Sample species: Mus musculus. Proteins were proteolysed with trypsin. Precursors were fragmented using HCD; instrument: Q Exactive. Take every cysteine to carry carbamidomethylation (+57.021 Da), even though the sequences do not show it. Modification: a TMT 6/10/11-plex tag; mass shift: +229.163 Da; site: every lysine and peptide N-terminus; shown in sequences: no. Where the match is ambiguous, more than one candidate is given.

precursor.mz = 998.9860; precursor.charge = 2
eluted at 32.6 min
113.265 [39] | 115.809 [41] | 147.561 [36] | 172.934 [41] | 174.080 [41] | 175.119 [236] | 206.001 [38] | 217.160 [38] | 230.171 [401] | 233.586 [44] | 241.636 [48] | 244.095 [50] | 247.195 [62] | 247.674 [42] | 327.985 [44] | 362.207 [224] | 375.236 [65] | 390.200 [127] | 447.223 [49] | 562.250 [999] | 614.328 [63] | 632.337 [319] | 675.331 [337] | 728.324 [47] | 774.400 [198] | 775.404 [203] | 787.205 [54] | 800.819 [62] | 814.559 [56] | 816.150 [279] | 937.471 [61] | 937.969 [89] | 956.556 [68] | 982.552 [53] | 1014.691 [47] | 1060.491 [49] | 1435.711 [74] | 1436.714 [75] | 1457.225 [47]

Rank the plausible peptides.
CGDIVYANQDQEVTR
Estimated confidence: 99%

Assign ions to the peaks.
562.250 b3 | 230.171 whole tag | 675.331 b4 | 632.337 y5 | 175.119 y1 | 362.207 a1 | 774.400 b5 | 390.200 b1 | 1436.714 y12 isotope | 1435.711 y12 | 375.236 y3 | 614.328 y5-H2O | 937.471 b6 | 244.095 internal QD | 447.223 b2 | 1060.491 y9

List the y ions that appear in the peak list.
y1, y3, y5, y9 and y12.

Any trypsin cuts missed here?
Zero missed sites.

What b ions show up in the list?
b1, b2, b3, b4, b5 and b6.